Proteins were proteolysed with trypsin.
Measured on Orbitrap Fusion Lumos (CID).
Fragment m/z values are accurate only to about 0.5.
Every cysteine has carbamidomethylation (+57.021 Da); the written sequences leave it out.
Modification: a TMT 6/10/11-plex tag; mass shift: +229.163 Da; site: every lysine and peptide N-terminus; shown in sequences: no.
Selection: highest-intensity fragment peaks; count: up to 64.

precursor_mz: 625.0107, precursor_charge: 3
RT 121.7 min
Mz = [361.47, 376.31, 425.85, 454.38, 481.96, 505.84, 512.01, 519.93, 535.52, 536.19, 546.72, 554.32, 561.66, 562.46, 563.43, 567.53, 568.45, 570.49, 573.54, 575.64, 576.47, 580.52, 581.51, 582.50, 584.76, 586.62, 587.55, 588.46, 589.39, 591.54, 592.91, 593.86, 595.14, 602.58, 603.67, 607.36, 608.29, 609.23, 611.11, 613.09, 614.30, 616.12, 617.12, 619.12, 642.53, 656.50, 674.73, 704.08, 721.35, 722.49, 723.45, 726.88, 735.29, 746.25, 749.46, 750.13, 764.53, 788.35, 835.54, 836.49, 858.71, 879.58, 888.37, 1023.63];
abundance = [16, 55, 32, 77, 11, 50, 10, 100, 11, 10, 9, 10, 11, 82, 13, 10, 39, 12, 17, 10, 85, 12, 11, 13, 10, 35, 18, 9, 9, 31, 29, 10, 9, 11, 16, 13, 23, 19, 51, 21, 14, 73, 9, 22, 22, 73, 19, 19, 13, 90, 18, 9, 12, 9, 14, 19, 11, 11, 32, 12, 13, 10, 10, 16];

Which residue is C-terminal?
Lysine, K.

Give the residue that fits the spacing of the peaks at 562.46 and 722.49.
The spacing comes out at 160.03. That corresponds to cysteine (C) with carbamidomethylation, residue mass 160.03.

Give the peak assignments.
ion	m/z
y1	376.31
y2	562.46
y3	722.49
y4	835.54
y6	1023.63
b4(2+)	361.47
b5(2+)	425.85
b6(2+)	454.38
b7(2+)	519.93
b8(2+)	576.47
b9(2+)	656.50
b10(2+) or y10-H2O(2+)	749.46
precursor-H2O(3+)	619.12
y2 iso1	563.43
y3 iso1	723.45
y4 iso1	836.49

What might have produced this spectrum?
QLHLEGMLCWK 0.99

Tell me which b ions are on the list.
b4, b5, b6, b7, b8 and b9.